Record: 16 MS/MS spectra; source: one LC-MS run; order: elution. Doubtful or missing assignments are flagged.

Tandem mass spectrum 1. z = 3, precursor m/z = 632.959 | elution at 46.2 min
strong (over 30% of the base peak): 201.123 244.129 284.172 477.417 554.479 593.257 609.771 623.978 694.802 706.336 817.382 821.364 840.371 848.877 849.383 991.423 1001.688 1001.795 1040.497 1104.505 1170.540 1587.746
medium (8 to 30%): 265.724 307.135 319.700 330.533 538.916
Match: TVYGDKEIDTM[Oxidation]QESHK
How sure: probable
Modifications: oxidation on M11 | Matched intensity: 38% | Precursor neutral mass: 1895.855 Da
Peak identities:
- 849.383: y14^2 iso1
- 201.123: b2
- 848.877: y14^2
- 840.371: y14-17^2
- 284.172: y2
- 1040.497: y9-64
- 1104.505: y9
- 991.423: y8

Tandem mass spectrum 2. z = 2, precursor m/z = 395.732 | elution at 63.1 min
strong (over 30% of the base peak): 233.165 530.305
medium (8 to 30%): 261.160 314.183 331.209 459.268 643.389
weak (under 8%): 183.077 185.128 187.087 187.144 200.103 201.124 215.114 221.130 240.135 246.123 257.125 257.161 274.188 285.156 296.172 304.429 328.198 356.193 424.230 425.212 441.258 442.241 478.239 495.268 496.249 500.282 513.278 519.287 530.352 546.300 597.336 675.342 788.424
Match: FLAQGVR
How sure: secure
Modifications: none | Matched intensity: 80% | Precursor neutral mass: 789.449 Da
Peak identities:
- 530.305: y5
- 233.165: a2
- 643.389: y6
- 459.268: y4
- 331.209: y3
- 261.160: b2
- 314.183: b3-18
- 257.125: int(AQG)
- 442.241: b4-18
- 200.103: int(AQ)
- 513.278: y5-17
- 257.161: y2-17
- 441.258: y4-18
- 185.128: int(LA)
- 285.156: int(QGV)
- 274.188: y2
- 356.193: int(AQGV)

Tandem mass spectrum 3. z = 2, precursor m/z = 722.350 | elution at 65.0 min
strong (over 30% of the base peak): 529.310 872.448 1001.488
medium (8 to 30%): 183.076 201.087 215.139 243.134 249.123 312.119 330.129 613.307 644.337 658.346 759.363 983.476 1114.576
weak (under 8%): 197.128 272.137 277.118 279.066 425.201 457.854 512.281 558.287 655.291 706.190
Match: EAELEIDDPKER
How sure: secure
Modifications: none | Matched intensity: 82% | Precursor neutral mass: 1442.685 Da
Peak identities:
- 529.310: y4
- 872.448: y7
- 1001.488: y8
- 759.363: y6
- 330.129: b3
- 1114.576: y9
- 201.087: b2
- 644.337: y5
- 243.134: int(EL)
- 183.076: b2-18
- 312.119: b3-18
- 215.139: int(EL-28)
- 613.307: y10-18^2
- 983.476: y8-18
- 512.281: y4-17
- 425.201: b4-18

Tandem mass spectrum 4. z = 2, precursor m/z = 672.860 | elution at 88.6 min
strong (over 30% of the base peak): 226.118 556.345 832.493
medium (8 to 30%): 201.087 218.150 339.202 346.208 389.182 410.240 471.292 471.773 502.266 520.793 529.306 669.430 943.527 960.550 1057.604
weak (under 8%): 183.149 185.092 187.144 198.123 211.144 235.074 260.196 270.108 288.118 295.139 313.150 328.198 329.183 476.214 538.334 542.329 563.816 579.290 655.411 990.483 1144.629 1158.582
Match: AESPQYIPLQAK
How sure: secure
Modifications: none | Matched intensity: 87% | Precursor neutral mass: 1343.705 Da
Peak identities:
- 556.345: y5
- 832.493: y7
- 226.118: int(PQ)
- 529.306: y9^2
- 669.430: y6
- 201.087: b2
- 389.182: int(PQY)
- 339.202: int(PLQ)
- 960.550: y8
- 943.527: y8-17
- 502.266: int(PQYI)
- 346.208: y3
- 1057.604: y9
- 218.150: y2
- 520.793: y9-17^2
- 410.240: int(PLQA)
- 329.183: y3-17
- 288.118: b3
- 185.092: int(SP)
- 563.816: y10-18^2
- 198.123: int(PQ-28)
- 183.149: int(IP-28)
- 295.139: int(SPQ-18)
- 1144.629: y10
- 328.198: y3-18
- 476.214: int(SPQY)
- 211.144: int(IP)
- 270.108: b3-18
- 313.150: int(SPQ)

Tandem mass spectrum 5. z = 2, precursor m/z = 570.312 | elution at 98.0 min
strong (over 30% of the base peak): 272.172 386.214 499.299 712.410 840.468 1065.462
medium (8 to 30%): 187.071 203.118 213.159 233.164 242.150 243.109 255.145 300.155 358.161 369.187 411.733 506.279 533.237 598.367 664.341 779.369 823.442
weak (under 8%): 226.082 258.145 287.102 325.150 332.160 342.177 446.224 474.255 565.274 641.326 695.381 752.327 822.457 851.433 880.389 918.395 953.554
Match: DAIQNVLNPR
How sure: secure
Modifications: none | Matched intensity: 68% | Precursor neutral mass: 1138.609 Da
Peak identities:
- 840.468: y7
- 712.410: y6
- 499.299: y4
- 272.172: y2
- 386.214: y3
- 823.442: y7-17
- 187.071: b2
- 598.367: y5
- 242.150: int(IQ)
- 300.155: b3
- 255.145: y2-17
- 243.109: int(QN)
- 213.159: int(VL)
- 369.187: y3-17
- 953.554: y8
- 342.177: int(QNV)
- 851.433: b8-17
- 641.326: b6
- 695.381: y6-17

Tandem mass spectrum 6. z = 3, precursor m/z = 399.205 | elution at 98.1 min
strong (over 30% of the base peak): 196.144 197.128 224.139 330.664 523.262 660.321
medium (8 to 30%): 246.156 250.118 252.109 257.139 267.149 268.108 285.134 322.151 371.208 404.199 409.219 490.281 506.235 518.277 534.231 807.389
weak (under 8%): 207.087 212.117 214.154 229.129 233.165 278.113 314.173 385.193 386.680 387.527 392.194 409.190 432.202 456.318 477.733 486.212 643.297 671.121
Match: QLFFHNYAR
How sure: secure
Modifications: none | Matched intensity: 75% | Precursor neutral mass: 1194.593 Da
Peak identities:
- 523.262: y4
- 330.664: y5^2
- 660.321: y5
- 224.139: b2-18
- 371.208: b3-18
- 285.134: int(FH)
- 409.219: y3
- 506.235: y4-17
- 404.199: y6^2
- 807.389: y6
- 246.156: y2
- 250.118: int(NY-28)
- 518.277: b4-18
- 252.109: int(HN)
- 322.151: y5-17^2
- 257.139: int(FH-28)
- 214.154: a2
- 229.129: y2-17
- 432.202: int(FFH)
- 278.113: int(NY)
- 385.193: b6-18^2
- 477.733: y7^2
- 643.297: y5-17
- 392.194: y3-17
- 486.212: int(HNYA)

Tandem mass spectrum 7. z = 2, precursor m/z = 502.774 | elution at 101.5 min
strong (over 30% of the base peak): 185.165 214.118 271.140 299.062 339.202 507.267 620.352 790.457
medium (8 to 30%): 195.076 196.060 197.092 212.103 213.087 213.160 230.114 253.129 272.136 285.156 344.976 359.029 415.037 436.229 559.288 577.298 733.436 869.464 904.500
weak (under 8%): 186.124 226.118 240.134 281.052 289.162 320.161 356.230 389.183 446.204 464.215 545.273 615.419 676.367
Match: VLGSYGVVNP
How sure: probable
Modifications: none | Matched intensity: 20% | Precursor neutral mass: 1003.533 Da
Peak identities:
- 339.202: b4-18
- 185.165: a2
- 213.087: y2-17
- 213.160: b2
- 230.114: y2
- 212.103: y2-18
- 559.288: b6-18
- 577.298: b6
- 676.367: b7
Likely also present: VNGLIAFNR/2 at m/z 502.29, with b2 214.118, b3 271.140, y2 289.162, y3 436.229, y4 507.267, y5 620.352, y6 733.436, y7 790.457, y8 904.500

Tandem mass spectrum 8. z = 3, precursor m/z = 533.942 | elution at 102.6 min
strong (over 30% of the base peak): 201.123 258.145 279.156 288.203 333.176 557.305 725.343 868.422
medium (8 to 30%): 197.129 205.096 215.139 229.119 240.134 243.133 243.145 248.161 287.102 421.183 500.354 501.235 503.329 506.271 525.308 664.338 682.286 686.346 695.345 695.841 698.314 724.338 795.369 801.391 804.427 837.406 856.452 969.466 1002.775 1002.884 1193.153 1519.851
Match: NKLQEMGIEPGDIR
How sure: probable
Modifications: none | Matched intensity: 30% | Precursor neutral mass: 1598.804 Da
Peak identities:
- 557.305: y5
- 288.203: y2
- 279.156: y5^2
- 686.346: y6
- 801.391: b7
- 856.452: y8
- 243.145: b2

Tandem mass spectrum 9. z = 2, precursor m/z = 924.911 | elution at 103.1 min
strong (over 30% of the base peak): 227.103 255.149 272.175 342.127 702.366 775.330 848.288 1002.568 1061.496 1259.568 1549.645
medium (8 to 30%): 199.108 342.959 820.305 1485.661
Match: WLPEDM[Oxidation]GGNMPESEIK
How sure: uncertain
Precursor neutral mass: 1847.807 Da
Peak identities:
- 702.366: y6
- 1061.496: y10
- 272.175: a2
- 775.330: y14^2
- 227.103: int(PE)
- 342.127: int(PED)
- 1549.645: y14
- 199.108: int(PE-28)
- 1485.661: y14-64

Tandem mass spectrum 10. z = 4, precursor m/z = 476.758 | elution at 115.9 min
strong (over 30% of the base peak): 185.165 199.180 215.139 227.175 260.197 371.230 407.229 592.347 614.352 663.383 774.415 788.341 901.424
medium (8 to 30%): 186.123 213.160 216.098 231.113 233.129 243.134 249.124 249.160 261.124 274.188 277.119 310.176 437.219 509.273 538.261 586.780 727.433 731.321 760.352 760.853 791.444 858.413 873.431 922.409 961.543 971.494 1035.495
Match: VLYGMHELGLQAGKPYK
How sure: probable
Modifications: none | Matched intensity: 31% | Precursor neutral mass: 1903.003 Da
Peak identities:
- 185.165: a2
- 407.229: y3
- 663.383: y6
- 774.415: y7-17
- 592.347: y5
- 213.160: b2
- 961.543: y9
- 791.444: y7
- 310.176: y2

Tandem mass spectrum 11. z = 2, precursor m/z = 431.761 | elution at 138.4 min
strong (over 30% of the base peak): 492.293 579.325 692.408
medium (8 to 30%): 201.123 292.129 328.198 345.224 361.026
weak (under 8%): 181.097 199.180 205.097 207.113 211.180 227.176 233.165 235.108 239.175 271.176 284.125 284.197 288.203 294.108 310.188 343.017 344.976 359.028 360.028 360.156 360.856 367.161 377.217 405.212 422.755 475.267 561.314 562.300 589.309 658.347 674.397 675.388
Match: GLLSFGLR
How sure: secure
Modifications: none | Matched intensity: 81% | Precursor neutral mass: 861.507 Da
Peak identities:
- 579.325: y5
- 692.408: y6
- 492.293: y4
- 345.224: y3
- 328.198: y3-17
- 292.129: int(SFG)
- 201.123: int(LS)
- 674.397: y6-18
- 284.197: b3
- 207.113: int(SF-28)
- 475.267: y4-17
- 561.314: y5-18
- 562.300: y5-17
- 271.176: y2-17
- 199.180: int(LL-28)
- 675.388: y6-17
- 235.108: int(SF)
- 405.212: int(LSFG)
- 288.203: y2
- 422.755: precursor-18^2
- 205.097: int(FG)
- 227.176: int(LL)

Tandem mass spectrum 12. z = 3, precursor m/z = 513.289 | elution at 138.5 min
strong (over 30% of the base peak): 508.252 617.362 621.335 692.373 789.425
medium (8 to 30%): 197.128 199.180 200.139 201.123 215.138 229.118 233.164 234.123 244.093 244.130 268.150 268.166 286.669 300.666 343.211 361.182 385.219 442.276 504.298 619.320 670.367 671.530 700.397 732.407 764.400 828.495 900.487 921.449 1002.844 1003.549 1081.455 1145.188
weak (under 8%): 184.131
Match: QVGIHTLPAIFGER
How sure: probable
Modifications: none | Matched intensity: 53% | Precursor neutral mass: 1536.845 Da
Peak identities:
- 789.425: y7
- 508.252: y4
- 621.335: y5
- 692.373: y6
- 732.407: b7-17
- 200.139: a2
- 619.320: b6-17
- 361.182: y3
- 1003.549: y9
- 197.128: int(TL-18)
- 900.487: b9-17
- 215.138: int(TL)
- 268.150: b5^2

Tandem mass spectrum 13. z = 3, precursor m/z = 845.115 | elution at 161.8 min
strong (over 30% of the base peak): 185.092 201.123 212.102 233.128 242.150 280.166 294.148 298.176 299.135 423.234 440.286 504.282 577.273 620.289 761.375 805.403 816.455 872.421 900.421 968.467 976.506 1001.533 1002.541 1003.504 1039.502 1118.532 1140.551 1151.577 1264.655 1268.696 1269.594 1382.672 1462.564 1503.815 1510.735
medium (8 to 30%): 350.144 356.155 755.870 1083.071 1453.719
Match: IGPNSIIQTVGALETAYGKNETEK
How sure: probable
Modifications: none | Matched intensity: 37% | Precursor neutral mass: 2532.323 Da
Peak identities:
- 968.467: y8
- 1140.551: y10
- 1510.735: y14
- 1039.502: y9
- 1269.594: y11
- 805.403: y7
- 1382.672: y12
- 620.289: y5
- 242.150: int(GAL)
- 299.135: int(PNS)
- 976.506: y18^2
- 356.155: int(GPNS)
- 1453.719: y13
- 755.870: y14^2

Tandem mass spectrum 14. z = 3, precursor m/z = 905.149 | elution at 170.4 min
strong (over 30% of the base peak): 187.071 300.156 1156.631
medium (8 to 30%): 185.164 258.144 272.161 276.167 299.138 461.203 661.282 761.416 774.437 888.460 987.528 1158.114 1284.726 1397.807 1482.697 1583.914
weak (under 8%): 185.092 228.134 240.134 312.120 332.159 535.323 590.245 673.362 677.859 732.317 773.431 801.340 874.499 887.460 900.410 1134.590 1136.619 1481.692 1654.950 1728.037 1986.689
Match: GELVPSFEEAASVLKPGQISGIVETR
How sure: probable
Modifications: none | Matched intensity: 67% | Precursor neutral mass: 2712.425 Da
Peak identities:
- 1156.631: y11
- 300.156: b3
- 187.071: b2
- 1284.726: y12
- 1397.807: y13
- 1158.114: y22^2
- 461.203: int(PSFE)
- 661.282: int(PSFEEA)
- 1583.914: y15
- 258.144: int(ASV)
- 272.161: a3
- 276.167: y2
- 761.416: y7
- 874.499: y8
- 590.245: int(PSFEE)
- 1654.950: y16
- 185.092: int(PS)
- 240.134: int(ASV-18)
- 332.159: int(PSF)

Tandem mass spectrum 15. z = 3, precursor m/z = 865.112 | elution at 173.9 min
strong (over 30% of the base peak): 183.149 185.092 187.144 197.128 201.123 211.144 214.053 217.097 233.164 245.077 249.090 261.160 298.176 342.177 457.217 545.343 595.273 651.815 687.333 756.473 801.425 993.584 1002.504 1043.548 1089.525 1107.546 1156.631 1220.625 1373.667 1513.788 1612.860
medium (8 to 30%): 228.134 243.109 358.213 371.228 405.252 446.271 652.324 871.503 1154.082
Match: ITTM[Oxidation]LNQVVDEILGDDM[Oxidation]KVTGIR
How sure: uncertain
Precursor neutral mass: 2592.314 Da
Peak identities:
- 1043.548: y10-64
- 1107.546: y10
- 1156.631: y11-64
- 298.176: b3-18
- 187.144: a2
- 756.473: y7-64
- 197.128: b2-18
- 1089.525: y10-18
- 1612.860: y15-64
- 545.343: y5
- 1513.788: y14-64
- 1220.625: y11
- 446.271: y4
- 871.503: y8-64

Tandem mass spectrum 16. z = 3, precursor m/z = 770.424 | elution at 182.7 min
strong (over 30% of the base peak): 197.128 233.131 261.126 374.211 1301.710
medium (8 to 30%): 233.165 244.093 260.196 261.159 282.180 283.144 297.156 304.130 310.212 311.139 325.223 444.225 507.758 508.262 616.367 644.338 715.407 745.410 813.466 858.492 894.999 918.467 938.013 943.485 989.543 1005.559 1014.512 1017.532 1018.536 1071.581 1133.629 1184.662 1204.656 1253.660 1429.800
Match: M[Oxidation]LLFYPVKPAQFIENELLK
How sure: secure
Modifications: oxidation on M1 | Matched intensity: 79% | Precursor neutral mass: 2308.250 Da
Peak identities:
- 1301.710: y11
- 233.131: a2
- 261.126: b2
- 374.211: b3
- 197.128: b2-64
- 325.223: int(PVK)
- 233.165: int(LF-28)
- 310.212: b3-64
- 813.466: y14^2
- 715.407: y12^2
- 261.159: int(LF)
- 894.999: y15^2
- 1005.559: y8
- 745.410: y6
- 283.144: int(FY-28)
- 858.492: y7
- 616.367: y5
- 260.196: y2
- 1204.656: y10
- 1429.800: y12
- 311.139: int(FY)
- 297.156: int(PAQ)
- 244.093: int(EN)
- 444.225: int(PAQF)
- 1133.629: y9
- 644.338: b11-17^2

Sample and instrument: The material is from Chlorobaculum tepidum TLS. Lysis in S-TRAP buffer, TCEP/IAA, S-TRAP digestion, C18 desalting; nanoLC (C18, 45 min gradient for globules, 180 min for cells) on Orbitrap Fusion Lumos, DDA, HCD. Sample details: material: whole cell lysate; time: 40 hours post incubation. Peptides were generated by digestion with trypsin. Fragment ions were generated by HCD.